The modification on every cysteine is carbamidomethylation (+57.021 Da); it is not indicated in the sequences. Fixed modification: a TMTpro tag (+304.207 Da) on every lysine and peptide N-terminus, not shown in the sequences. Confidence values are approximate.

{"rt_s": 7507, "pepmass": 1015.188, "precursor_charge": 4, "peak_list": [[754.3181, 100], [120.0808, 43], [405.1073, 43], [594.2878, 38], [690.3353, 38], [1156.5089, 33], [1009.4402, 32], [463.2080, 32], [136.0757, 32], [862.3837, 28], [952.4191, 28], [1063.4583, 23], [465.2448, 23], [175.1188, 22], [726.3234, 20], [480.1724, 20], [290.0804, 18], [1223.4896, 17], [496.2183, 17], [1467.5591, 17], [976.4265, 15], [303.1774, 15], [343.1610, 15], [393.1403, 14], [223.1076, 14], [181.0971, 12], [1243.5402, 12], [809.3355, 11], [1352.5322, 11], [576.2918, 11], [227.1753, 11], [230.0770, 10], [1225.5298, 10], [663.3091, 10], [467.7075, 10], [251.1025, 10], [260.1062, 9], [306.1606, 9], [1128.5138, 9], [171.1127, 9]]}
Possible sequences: {"CECPTGFSYNDLLLVCEDIDECSNGDNLCQR": 0.99}
Theoretical neutral mass: 4056.7229 Da; Share of listed intensity explained: 91%; Bond coverage: 18 of 30; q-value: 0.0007; Source protein: Fibrillin-2 (FBN2, P35556); Protein's organism: Homo sapiens; Order not shown by the fragments: P4-T5, Y9-I19, G25-D26
Identified fragments: 120.08 (Imm-F); 136.08 (Imm-Y); 175.12 (y1); 223.11 (SY-28 internal); 227.18 (LL internal); 230.08 (ND internal); 251.10 (SY internal); 260.11 (VC internal); 290.08 (EC internal); 303.18 (y2); 343.16 (NDL internal); 393.14 (YND internal); 405.11 (CED internal); 463.21 (y3); 465.24 (b1); 480.17 (SYND internal); 576.29 (y4); 594.29 (b2); 690.34 (y5); 726.32 (a3); 754.32 (b3); 862.38 (y7); 952.42 (b5); 976.43 (y8); 1009.44 (b6); 1063.46 (y9); 1128.51 (a7); 1156.51 (b7); 1223.49 (y10); 1225.53 (b8-18); 1243.54 (b8); 1352.53 (y11); 1467.56 (y12)

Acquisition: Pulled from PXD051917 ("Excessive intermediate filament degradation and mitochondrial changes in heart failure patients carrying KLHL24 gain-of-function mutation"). Species sampled: Homo sapiens. Digestion protease: trypsin. Acquired on Orbitrap Exploris 480 with HCD.